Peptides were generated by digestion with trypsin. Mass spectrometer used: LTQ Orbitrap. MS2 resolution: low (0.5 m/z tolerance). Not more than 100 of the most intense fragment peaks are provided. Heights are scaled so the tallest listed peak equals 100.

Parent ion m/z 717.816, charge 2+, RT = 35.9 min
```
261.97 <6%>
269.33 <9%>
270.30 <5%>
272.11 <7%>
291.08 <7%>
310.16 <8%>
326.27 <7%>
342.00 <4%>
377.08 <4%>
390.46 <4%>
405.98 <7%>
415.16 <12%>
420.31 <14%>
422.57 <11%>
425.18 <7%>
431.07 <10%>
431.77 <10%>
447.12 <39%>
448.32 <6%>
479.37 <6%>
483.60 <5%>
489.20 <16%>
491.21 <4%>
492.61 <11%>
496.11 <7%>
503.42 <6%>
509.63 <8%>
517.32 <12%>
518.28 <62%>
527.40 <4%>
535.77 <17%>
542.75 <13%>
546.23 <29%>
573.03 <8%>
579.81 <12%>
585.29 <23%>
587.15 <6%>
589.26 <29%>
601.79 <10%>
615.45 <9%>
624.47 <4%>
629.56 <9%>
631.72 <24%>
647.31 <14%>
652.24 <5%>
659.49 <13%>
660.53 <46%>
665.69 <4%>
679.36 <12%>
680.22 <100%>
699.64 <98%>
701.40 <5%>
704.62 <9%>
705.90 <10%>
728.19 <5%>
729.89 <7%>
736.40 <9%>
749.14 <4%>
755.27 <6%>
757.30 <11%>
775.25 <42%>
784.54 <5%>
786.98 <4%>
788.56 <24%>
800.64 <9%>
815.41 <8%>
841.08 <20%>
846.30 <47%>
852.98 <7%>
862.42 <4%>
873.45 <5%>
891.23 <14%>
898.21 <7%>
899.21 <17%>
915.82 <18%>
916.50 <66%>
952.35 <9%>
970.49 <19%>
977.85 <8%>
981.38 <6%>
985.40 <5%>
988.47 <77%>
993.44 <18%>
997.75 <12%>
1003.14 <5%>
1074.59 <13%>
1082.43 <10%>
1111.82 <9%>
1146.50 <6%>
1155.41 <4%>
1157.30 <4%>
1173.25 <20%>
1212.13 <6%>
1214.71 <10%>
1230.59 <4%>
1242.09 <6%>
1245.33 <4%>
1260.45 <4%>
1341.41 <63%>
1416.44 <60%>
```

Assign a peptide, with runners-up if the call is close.
GYGPGSGAGAAAAGGAGEG, probability 99%

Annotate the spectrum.
261.97 (y3) | 447.12 (y6) | 491.21 (a6) | 518.28 (y7) | 589.26 (y8) | 647.31 (b8) | 660.53 (y9) | 757.30 (b10-H2O) | 775.25 (b10) | 788.56 (y11) | 846.30 (b11) | 916.50 (y13) | 970.49 (b13-H2O) | 985.40 (y14-H2O) | 988.47 (b13) | 1155.41 (b16-H2O) | 1214.71 (y17) | 1230.59 (b17)